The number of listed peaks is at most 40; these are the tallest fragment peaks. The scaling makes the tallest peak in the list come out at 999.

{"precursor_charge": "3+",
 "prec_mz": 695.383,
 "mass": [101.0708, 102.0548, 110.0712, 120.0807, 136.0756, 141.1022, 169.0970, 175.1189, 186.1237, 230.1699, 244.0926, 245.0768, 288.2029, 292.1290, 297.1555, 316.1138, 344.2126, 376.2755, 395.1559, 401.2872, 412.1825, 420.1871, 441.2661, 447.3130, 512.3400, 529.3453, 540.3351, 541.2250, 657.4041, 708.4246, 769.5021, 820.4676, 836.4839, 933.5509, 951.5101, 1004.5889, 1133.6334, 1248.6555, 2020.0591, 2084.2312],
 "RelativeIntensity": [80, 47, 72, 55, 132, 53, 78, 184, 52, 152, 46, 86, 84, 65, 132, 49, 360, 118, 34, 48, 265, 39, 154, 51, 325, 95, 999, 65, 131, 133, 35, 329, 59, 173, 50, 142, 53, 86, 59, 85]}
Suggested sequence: (+229.16)-NPVPAQDEALYQQLLR, confident, 99%
Modified residues: a TMT 6/10/11-plex tag on the N-terminus
Elemental formula: C90[13C]4H151N24[15N]O28
Calculated mass: 2083.1265 Da
Matched intensity: 89%
Cleavages seen: 14 of 15
From protein: Chloride intracellular channel protein 3 (CLIC3, O95833)
Protein positions: 118-133
Organism: Homo sapiens
Neutral mass: 2083.127 Da
Explained peaks: 175.1189: y1; 288.2029: y2; 401.2872: y3; 529.3453: y4; 657.4041: y5; 820.4676: y6; 933.5509: y7; 1004.5889: y8; 1133.6334: y9; 1248.6555: y10; 344.2126: b1; 441.2661: b2; 540.3351: b3; 708.4246: b5; 836.4839: b6; 951.5101: b7; 512.3400: a3; 141.1022: int. PA-CO; 169.0970: int. PA; 244.0926: int. QD; 245.0768: int. DE; 292.1290: int. YQ; 297.1555: int. PAQ; 316.1138: int. DEA; 412.1825: int. PAQD; 420.1871: int. YQQ; 541.2250: int. PAQDE; 101.0708: imm Q; 102.0548: imm E; 136.0756: imm Y; 230.1699: whole tag

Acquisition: The sample under study is from Homo sapiens. Sample conditions: material: esophageal biopsy; multiplexed: Barrett's esophagus, paired adjacent normal and non-Barrett's control biopsies. The digest was prepared with trypsin. MS used: Q Exactive HF-X. Where isotope peaks gave a fragment's charge, it was converted to its singly charged m/z.